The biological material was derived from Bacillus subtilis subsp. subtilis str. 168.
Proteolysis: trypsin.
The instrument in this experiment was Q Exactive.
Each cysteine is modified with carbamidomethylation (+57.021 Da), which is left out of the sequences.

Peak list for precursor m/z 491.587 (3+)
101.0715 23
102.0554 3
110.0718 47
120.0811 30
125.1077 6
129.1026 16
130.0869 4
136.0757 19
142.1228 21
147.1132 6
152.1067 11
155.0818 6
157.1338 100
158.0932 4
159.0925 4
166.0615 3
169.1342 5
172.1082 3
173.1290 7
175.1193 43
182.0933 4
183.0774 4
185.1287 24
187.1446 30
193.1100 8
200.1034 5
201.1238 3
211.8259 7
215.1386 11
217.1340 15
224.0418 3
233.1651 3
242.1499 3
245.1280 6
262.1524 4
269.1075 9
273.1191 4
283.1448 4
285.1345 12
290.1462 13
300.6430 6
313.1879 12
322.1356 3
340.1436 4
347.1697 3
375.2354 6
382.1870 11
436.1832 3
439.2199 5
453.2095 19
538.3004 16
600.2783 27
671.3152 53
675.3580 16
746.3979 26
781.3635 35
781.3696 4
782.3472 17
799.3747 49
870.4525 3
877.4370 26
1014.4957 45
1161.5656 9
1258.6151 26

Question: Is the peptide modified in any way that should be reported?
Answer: No modification to report.

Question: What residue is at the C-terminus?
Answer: Arginine, i.e. R.

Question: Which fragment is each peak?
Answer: y1 175.1193 | y2 262.1524 | y3 375.2354 | y4 538.3004 | y5 675.3580 | y6 746.3979 | y7 877.4370 | y7^2+ 439.2199 | y8 1014.4957 | y9 1161.5656 | y10 1258.6151 | b2 215.1386 | y1-NH3 158.0932 | y2-NH3 245.1280 | a2 187.1446 | int HMA 340.1436 | int PFH 382.1870 | imm(H) 110.0718 | imm(F) 120.0811 | imm(Y) 136.0757

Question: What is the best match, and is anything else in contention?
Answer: LTPFHMAHYISR [high]

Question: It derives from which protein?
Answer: NADPH dehydrogenase (namA, P54550), residues 37 to 48.

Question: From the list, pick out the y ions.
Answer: y1, y2, y3, y4, y5, y6, y7, y8, y9 and y10.

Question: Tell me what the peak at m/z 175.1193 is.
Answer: The annotation at m/z 175.1193 is y1, which stands for the last residue (R), charge 1+.

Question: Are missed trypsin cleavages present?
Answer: No site was missed.